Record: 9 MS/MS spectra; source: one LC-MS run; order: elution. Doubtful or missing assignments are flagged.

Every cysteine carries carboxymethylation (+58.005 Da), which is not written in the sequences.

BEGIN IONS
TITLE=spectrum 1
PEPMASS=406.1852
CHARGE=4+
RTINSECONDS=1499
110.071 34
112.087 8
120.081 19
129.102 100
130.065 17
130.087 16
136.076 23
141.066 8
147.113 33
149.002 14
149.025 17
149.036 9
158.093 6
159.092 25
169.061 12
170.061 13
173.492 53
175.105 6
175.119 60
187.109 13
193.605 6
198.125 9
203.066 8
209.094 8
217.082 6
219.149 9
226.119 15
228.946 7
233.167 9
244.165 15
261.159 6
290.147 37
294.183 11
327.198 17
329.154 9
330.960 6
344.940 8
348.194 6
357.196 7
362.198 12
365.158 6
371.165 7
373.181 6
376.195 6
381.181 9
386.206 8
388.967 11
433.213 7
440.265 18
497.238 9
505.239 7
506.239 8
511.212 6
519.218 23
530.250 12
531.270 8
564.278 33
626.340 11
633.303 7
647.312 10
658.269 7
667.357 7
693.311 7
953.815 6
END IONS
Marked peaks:
  175.12 y1 +R
  290.15 y2 +D
  519.22 y4 +ND
  647.31 y5 +K
  381.18 y6 2+ +N
  158.09 y1-NH3
  198.13 b2-H2O
  658.27 b6-NH3
  112.09 R-NH3 immonium
  159.09 W immonium
ID: KSDTNEWNKNDDR [90%]
Molecular formula: C65H100N22O27
Precursor error: -0.7 ppm
Residues the ladder does not order: K1-W7, N10-D11

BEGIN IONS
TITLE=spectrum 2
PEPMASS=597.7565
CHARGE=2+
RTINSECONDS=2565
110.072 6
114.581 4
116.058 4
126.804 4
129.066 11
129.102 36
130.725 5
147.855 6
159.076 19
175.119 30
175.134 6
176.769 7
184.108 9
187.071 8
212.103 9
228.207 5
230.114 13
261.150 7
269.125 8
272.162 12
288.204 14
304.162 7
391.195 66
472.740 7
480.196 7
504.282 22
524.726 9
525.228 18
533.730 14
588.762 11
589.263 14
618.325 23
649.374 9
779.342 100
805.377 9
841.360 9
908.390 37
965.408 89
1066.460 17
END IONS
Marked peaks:
  175.12 y1 +R
  304.16 y2 +E
  391.20 y3 +S
  504.28 y4 +I
  618.33 y5 +N
  779.34 y6 +C
  908.39 y7 +E
  965.41 y8 +G
  1066.46 y9 +T
  533.73 y9 2+
  129.07 b2 +GA
  230.11 b3 +T
  524.73 y9-H2O 2+
  212.10 b3-H2O
  269.13 b4-H2O
  588.76 p-H2O 2+
  159.08 int. TG
  187.07 int. GE
  589.26 p-H2O 2+ isotope
ID: GATGECNISER [99%]
Molecular formula: C45H75N15O21S
Precursor error: +0.2 ppm
Residues the ladder does not order: G1-A2

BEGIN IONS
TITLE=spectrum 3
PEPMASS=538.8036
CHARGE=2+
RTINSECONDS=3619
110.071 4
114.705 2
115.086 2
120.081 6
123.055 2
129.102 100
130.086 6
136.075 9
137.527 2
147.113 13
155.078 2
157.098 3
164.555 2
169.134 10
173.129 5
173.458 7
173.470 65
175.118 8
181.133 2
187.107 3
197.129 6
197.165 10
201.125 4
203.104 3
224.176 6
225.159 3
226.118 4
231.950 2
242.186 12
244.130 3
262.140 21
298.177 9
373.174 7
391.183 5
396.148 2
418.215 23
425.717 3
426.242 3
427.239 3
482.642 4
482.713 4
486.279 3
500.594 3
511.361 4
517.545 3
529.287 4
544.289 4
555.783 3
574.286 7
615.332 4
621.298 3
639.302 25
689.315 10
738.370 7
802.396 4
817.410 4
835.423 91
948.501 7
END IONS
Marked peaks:
  147.11 y1 +K
  262.14 y2 +D
  391.18 y3 +E
  639.30 y5 +TF
  738.37 y6 +V
  835.42 y7 +P
  418.22 y7 2+
  948.50 y8 +L
  242.19 b2 +KL
  129.10 y1-H2O
  130.09 y1-NH3
  244.13 y2-H2O
  373.17 y3-H2O
  621.30 y5-H2O
  817.41 y7-H2O
  224.18 b2-H2O
  225.16 b2-NH3
  169.13 int. PV-CO
  173.13 int. VT-CO
  197.13 int. PV
  201.13 int. VT
  298.18 int. PVT
  574.29 int. PVTFE
  689.32 int. PVTFED
  120.08 F immonium
ID: KLPVTFEDK [99%]
Molecular formula: C50H81N11O15
Precursor error: +1.2 ppm
Residues the ladder does not order: T5-F6

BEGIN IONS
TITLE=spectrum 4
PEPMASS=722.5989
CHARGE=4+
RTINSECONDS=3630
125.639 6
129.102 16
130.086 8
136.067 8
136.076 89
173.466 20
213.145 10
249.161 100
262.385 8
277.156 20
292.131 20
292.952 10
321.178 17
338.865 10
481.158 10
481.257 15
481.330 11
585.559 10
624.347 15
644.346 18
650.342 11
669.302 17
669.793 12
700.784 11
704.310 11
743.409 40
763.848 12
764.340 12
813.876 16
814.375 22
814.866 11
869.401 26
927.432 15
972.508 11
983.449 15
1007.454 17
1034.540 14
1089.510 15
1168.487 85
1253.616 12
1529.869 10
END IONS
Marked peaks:
  1089.51 y10
  813.88 y15 2+
  927.43 y17 2+ +VQ
  644.35 b6
  743.41 b7 +V
  1034.54 b9 +YQ
  129.10 y1-H2O
  130.09 y1-NH3
  277.16 y5-H2O 2+
  869.40 y16-NH3 2+
  136.08 Y immonium
  814.38 y15 2+ isotope
ID: KQATTNVYQVQTGSEYTDTSNHSSLK [60%]

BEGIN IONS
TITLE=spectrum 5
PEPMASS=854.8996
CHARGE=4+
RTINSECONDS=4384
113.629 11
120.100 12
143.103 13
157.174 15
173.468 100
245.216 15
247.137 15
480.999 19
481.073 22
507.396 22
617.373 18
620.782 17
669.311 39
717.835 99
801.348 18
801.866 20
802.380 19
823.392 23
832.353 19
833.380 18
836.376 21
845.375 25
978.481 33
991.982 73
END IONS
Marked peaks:
  620.78 y11 2+
  669.31 y12 2+ +P
  717.84 y13 2+ +P
  991.98 b16 2+
ID: RRPHKEEEEEAYYPPAPPPYSETDSQASR [60%]

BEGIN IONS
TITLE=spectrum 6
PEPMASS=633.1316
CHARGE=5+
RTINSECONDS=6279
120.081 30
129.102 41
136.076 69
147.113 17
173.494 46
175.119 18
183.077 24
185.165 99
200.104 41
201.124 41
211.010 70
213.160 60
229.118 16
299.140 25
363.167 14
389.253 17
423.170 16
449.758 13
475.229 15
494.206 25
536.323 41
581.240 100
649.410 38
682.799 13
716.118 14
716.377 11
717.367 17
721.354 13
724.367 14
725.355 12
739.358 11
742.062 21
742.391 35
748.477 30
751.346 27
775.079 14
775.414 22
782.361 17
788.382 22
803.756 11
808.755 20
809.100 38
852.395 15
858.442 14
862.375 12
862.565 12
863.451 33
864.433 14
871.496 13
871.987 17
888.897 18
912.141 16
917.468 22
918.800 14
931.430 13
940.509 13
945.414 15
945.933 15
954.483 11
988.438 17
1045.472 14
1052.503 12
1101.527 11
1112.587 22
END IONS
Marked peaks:
  147.11 y1 +K
  389.25 y3 +NK
  536.32 y4 +F
  649.41 y5 +I
  748.48 y6 +V
  871.50 y14 2+
  1112.59 y18 2+
  742.06 y18 3+
  775.08 y19 3+ +V
  808.76 y20 3+ +T
  917.47 y22 3+ +YY
  213.16 b2 +VL
  129.10 y1-H2O
  716.38 y12-NH3 2+
  721.35 b6-NH3
  185.17 a2
  363.17 int. AQY
  120.08 F immonium
  136.08 Y immonium
  742.39 y18 3+ isotope
  775.41 y19 3+ isotope
ID: VLAQYYTVTDEHHRSEEELLVIFNKK [90%]
Molecular formula: C143H221N37O44
Precursor error: +0.7 ppm
Residues the ladder does not order: V1-L2, A3-Q4, T9-H12, H13-L20, N24-K25

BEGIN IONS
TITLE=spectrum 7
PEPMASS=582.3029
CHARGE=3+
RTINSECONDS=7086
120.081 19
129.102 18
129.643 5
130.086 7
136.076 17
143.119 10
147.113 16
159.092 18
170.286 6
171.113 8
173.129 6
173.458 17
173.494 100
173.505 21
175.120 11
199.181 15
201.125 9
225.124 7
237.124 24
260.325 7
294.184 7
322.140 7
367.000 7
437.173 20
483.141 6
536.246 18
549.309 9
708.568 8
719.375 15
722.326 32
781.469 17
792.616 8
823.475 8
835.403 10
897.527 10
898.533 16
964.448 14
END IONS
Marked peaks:
  147.11 y1 +K
  437.17 y3 +CE
  536.25 y4 +V
  722.33 y5 +W
  835.40 y6 +I
  964.45 y7 +E
  781.47 b7
  129.10 y1-H2O
  130.09 y1-NH3
  199.18 a2
  159.09 W immonium
ID: LIQQVAQEIWVCEK [90%]
Molecular formula: C78H125N19O24S
Precursor error: +0.2 ppm
Residues the ladder does not order: L1-Q7, C12-E13

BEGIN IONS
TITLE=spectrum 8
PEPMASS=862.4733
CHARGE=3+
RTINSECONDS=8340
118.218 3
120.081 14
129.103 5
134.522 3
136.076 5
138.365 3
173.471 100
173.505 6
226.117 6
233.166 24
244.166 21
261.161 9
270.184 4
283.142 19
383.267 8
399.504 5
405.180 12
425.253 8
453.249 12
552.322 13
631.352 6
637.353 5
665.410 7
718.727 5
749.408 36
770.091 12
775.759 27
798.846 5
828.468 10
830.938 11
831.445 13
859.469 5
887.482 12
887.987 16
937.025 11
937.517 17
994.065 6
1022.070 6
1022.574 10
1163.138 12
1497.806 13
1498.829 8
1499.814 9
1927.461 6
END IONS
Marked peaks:
  244.17 y2 +PK
  405.18 y3 +C
  631.35 y5 +II
  859.47 y7 +LD
  1497.81 y13
  749.41 y13 2+
  830.94 y14 2+ +Y
  887.48 y15 2+ +L
  937.03 y16 2+ +V
  1022.07 y18 2+ +GL
  1163.14 y21 2+ +PGQ
  775.76 y21 3+
  261.16 b2 +FL
  129.10 y1-H2O
  233.17 a2
  270.18 int. GLV
  283.14 int. PGQ
  383.27 int. GLVL
  453.25 int. PGQGL
  120.08 F immonium
  136.08 Y immonium
  831.45 y14 2+ isotope
  887.99 y15 2+ isotope
  1022.57 y18 2+ isotope
ID: FLPGQGLVLYPQIGDKLDIICPK [90%]
Molecular formula: C121H193N27O33S
Precursor error: +0.2 ppm
Residues the ladder does not order: F1-L2, P3-Q5, G6-L7, P11-K16, L17-D18, P22-K23

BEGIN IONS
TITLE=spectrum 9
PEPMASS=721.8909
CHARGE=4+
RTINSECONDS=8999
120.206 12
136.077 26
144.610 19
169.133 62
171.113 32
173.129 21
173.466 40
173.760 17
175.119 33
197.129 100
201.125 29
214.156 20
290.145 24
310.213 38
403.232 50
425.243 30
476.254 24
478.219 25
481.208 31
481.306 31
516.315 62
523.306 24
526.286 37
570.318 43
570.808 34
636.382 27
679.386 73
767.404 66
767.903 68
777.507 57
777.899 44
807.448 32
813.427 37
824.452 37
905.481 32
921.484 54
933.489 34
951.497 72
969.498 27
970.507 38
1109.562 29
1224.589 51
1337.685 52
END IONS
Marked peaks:
  175.12 y1 +R
  290.15 y2 +D
  403.23 y3 +L
  516.32 y4 +L
  679.39 y5 +Y
  807.45 y6 +Q
  921.48 y7 +N
  1109.56 y9 +ST
  1224.59 y10 +D
  1337.69 y11 +I
  767.40 y13 2+ +PV
  969.50 b10
  636.38 b6-NH3
  951.50 b10-H2O
  214.16 a2
  169.13 int. PV-CO
  171.11 int. LG
  197.13 int. PV
  310.21 int. VLP
  425.24 int. PVID
  136.08 Y immonium
  767.90 y13 2+ isotope
ID: QILGQLDGGSVAVLPVIDSTNQYLLDR [90%]
Molecular formula: C127H210N34O42
Precursor error: +0.1 ppm
Residues the ladder does not order: Q1-S10, V11-L14, P15-V16, S19-T20

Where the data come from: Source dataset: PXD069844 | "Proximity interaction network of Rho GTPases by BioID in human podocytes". Species of origin: Homo sapiens. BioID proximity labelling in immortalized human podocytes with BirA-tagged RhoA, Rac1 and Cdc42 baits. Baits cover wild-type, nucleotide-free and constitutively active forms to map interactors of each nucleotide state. The peptides result from digestion with trypsin. The spectra were recorded on Orbitrap Fusion.